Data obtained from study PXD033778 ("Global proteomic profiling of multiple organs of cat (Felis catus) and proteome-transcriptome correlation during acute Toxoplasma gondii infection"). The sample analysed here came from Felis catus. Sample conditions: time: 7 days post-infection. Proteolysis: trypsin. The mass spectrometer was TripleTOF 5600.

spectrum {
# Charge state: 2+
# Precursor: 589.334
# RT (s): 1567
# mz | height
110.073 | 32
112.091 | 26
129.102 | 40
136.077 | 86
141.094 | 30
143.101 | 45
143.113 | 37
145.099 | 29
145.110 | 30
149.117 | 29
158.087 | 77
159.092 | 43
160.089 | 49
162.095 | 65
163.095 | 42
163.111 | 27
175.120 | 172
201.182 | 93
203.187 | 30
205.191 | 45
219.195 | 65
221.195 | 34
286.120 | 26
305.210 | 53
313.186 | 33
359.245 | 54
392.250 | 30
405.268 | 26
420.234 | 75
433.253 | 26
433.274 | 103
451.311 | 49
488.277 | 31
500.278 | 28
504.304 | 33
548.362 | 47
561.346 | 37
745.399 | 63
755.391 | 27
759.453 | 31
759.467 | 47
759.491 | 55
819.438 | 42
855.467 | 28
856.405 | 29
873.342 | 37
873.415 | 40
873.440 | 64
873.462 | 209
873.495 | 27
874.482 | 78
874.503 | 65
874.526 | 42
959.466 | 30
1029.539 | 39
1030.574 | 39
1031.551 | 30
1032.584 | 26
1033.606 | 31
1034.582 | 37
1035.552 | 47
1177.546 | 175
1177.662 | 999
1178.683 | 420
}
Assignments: y1 +R at 175.120, y3 +AI at 359.245, y4 +E at 488.277, y6 +AW at 745.399, b1 +[+304.2054]-Q at 433.274, b2 +A at 504.304, b4 +WE at 819.438, b5-17 at 873.440, p at 1177.662, imm. W at 159.092
Best candidate: [+304.2054]-QAWEAIR - probable, 90%
Modified residues: an iTRAQ 8-plex tag on the N-terminus | Chemical formula: C46[13C]7H84N15[15N]O14 | Theoretical neutral mass: 1176.6558 Da | Share of listed intensity explained: 35% | Cleavages seen: 5 of 6 | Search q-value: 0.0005 | Source protein: Methylthioribose-1-phosphate isomerase (MRI1, A0ABI8AST3) | Protein positions: 34-40 | Protein's organism: Felis catus